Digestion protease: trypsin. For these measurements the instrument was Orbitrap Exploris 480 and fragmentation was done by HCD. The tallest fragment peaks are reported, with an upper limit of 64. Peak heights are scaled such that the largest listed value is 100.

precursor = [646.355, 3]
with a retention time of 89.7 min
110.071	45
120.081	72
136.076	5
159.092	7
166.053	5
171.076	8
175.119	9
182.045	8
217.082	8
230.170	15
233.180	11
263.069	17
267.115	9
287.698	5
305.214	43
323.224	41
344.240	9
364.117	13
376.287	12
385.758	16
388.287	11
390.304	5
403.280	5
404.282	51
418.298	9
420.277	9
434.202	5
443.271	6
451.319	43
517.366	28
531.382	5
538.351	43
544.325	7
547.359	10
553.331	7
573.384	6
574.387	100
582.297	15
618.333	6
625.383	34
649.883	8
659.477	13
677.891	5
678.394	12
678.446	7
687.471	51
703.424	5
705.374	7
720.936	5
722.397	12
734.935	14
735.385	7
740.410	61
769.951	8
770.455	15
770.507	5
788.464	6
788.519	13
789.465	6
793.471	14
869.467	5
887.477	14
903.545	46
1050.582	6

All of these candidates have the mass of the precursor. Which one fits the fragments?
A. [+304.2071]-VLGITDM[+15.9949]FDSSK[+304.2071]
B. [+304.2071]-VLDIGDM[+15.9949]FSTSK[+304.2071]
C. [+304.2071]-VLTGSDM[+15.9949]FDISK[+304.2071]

Option A: [+304.2071]-VLGITDM[+15.9949]FDSSK[+304.2071]. Matched b and y ion counts: 12 for A, 4 for B and 4 for C.

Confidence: 99%
Fragment annotation:
y1+: 451.319
y2+: 538.351
y3+: 625.383
y4+: 740.410
y5+: 887.477
b1+: 404.282
b2+: 517.366
b3+: 574.387
b4+: 687.471
b5+: 788.519
b6+: 903.545
b7+: 1050.582
y4-H2O+: 722.397
y5-H2O+: 869.467
b5-H2O+: 770.507
a1+: 376.287
a4+: 659.477
TD internal: 217.082
DM[+15.9949] internal: 263.069
TDM[+15.9949] internal: 364.117
Imm-F: 120.081
cleaved tag: 305.214